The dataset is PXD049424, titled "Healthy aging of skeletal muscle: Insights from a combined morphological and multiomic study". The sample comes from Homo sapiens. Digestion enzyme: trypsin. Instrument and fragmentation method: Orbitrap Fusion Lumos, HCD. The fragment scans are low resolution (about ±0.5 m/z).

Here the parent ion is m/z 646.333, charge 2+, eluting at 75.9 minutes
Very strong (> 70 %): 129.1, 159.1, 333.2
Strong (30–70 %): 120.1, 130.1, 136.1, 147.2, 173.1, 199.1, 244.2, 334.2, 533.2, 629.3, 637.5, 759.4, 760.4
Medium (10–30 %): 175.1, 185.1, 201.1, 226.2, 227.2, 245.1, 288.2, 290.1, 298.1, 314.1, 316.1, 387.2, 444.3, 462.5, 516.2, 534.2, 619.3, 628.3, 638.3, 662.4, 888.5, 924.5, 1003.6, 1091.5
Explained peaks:
333.2,y2
129.1,y1-H2O
159.1,W immonium
120.1,F immonium
147.2,y1
759.4,y6
533.2,y4 or b4
637.5,prec-H2O^2
516.2,b4-NH3 or y4-NH3
444.3,y7^2 or y3-H2O
628.3,b5-H2O or y5-H2O
290.1,b2
316.1,y2-NH3
387.2,b3-H2O
First choice: (+27.99)-NFDKILAEWK
Certainty: 75%
Also possible: NFDK(+27.99)ILAEWK (prob. 5%)